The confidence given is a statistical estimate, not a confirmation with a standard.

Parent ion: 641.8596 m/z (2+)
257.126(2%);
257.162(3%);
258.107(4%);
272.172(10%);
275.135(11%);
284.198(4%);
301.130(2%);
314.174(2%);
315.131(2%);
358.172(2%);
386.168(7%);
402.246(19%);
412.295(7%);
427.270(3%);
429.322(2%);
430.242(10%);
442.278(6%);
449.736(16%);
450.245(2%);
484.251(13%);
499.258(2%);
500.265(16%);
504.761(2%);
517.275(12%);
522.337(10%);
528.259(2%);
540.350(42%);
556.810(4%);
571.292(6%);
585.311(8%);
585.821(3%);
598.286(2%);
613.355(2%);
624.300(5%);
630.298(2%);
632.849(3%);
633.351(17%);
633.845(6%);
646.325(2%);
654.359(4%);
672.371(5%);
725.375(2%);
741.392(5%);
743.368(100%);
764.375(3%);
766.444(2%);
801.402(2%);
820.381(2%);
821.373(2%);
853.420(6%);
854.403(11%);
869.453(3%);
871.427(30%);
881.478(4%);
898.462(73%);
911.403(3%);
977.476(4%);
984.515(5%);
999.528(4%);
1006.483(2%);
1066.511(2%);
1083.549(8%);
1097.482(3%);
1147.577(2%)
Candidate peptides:
* LGLKQPEN(deam)GVAR, almost certain, 99%
PTMs: deamidation on N8; Chemical formula: C55H95N17O18; Calculated mass: 1281.7041 Da; Precursor error: +0.4 ppm; Share of listed intensity explained: 54%; Bond coverage: 8 of 11; Taxon: Myxococcus xanthus; Observed mass: 1281.705 Da; Order not shown by the fragments: G9-R12
Labelled peaks:
402.246 → y4
517.275 → y5
646.325 → y6
743.368 → y7
871.427 → y8
999.528 → y9
500.265 → y9(2+)
556.810 → y10(2+)
585.311 → y11(2+)
284.198 → b3
412.295 → b4
540.350 → b5
766.444 → b7
881.478 → b8
853.420 → y8-18
854.403 → y8-17
522.337 → b5-18
632.849 → prec-18(2+)
633.351 → prec-17(2+)
257.162 → internal-KQ
427.270 → internal-GLKQ

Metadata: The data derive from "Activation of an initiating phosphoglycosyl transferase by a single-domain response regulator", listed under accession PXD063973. The sample is from Myxococcus xanthus DK 1622. Sample details: strain: DK1622 background; material: cells. For digestion, trypsin was used. Instrument used: Orbitrap Exploris 480. Fragmentation used: HCD.